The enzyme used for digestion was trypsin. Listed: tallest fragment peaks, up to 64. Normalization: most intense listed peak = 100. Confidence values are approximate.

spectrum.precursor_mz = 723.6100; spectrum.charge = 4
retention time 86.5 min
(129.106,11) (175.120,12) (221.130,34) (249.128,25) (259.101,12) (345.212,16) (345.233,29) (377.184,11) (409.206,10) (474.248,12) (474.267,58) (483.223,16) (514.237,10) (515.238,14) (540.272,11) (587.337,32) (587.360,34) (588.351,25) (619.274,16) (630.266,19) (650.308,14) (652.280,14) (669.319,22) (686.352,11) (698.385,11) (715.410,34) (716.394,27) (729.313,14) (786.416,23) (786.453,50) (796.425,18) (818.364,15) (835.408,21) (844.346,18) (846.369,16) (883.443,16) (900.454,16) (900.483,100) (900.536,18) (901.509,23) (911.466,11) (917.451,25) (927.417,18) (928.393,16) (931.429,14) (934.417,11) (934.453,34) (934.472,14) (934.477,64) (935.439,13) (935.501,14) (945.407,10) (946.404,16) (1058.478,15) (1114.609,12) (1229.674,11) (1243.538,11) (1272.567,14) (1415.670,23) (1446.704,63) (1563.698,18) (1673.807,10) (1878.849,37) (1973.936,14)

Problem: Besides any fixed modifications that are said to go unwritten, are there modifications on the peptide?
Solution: Yes, as follows: oxidation on M13.

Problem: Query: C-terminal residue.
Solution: R = arginine.

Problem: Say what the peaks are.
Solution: 175.120 (y(1)), 221.130 (a(2)), 249.128 (b(2)), 377.184 (b(3)), 474.267 (y(4)), 483.223 (int(PEQQ)), 587.360 (y(5)), 698.385 (y(6)-NH3), 715.410 (y(6)), 786.453 (y(7)), 818.364 (b(7)-NH3), 835.408 (b(7)), 900.483 (y(8)), 917.451 (b(8)-NH3), 931.429 (b(16)-NH3 2+), 934.472 (b(8)), 1114.609 (y(10)), 1563.698 (b(13)), 1878.849 (b(16)), 1973.936 (b(17)-H2O)

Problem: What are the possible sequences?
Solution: TFQESNKVPEQQM[+15.9949]VDTINAQLEGIR
Confidence in the match: secure, 99%